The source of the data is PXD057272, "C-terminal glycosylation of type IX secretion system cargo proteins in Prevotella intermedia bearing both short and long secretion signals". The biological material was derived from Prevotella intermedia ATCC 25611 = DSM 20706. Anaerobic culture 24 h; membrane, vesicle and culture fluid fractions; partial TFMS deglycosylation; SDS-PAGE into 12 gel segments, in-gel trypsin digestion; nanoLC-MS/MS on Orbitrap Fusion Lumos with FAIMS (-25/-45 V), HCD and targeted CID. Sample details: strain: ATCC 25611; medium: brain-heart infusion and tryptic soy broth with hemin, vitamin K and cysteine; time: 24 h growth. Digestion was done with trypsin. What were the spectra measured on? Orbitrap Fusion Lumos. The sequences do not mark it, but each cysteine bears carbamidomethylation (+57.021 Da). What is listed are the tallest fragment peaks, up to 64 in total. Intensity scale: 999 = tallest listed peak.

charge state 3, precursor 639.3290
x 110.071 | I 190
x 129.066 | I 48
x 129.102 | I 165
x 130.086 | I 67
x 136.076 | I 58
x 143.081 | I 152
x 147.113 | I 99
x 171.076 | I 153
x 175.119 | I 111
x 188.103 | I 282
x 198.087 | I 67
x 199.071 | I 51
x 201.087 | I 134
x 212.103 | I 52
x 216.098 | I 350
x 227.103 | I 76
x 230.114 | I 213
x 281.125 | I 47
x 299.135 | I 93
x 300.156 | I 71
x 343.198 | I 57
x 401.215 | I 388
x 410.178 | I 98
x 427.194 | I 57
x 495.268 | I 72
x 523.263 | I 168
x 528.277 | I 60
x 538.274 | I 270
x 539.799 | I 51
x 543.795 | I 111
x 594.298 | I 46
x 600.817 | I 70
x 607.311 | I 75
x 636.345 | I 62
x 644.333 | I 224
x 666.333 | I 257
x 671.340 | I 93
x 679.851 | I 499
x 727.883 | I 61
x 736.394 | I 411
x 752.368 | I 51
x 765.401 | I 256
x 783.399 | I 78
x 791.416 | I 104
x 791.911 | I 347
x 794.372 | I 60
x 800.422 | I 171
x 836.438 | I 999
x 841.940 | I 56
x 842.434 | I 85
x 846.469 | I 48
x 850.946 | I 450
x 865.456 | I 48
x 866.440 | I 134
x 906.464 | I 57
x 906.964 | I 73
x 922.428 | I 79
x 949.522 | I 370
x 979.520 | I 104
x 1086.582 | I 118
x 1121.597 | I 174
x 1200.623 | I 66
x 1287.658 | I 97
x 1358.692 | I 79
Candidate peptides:
- NTTQLASNHIAVQHPER | confident
Mods: none
Formula: C80H130N28O27
Calculated monoisotopic mass: 1914.9660 Da
Precursor error: -0.4 ppm
Order not shown by the fragments: N1-T2, P15-E16
Fragment ions:
175.119 → y1
401.215 → y3
538.274 → y4
666.333 → y5
765.401 → y6
836.438 → y7
949.522 → y8
1086.582 → y9
543.795 → y9(2+)
1200.623 → y10
600.817 → y10(2+)
1287.658 → y11
644.333 → y11(2+)
1358.692 → y12
679.851 → y12(2+)
736.394 → y13(2+)
800.422 → y14(2+)
850.946 → y15(2+)
216.098 → b2
671.340 → y12-17(2+)
727.883 → y13-17(2+)
791.416 → y14-18(2+)
791.911 → y14-17(2+)
841.940 → y15-18(2+)
842.434 → y15-17(2+)
198.087 → b2-18
199.071 → b2-17
299.135 → b3-18
427.194 → b4-18
188.103 → a2
212.103 → internal TQ-18
227.103 → internal PE
230.114 → internal TQ
343.198 → internal TQL
410.178 → internal ASNH
110.071 → imm(H)
Probably co-isolated: AEVIEHDQPIK (2+), giving y1 147.113, b2 201.087, b3 300.156, b7 794.372, y7 866.440, b8 922.428, y8 979.520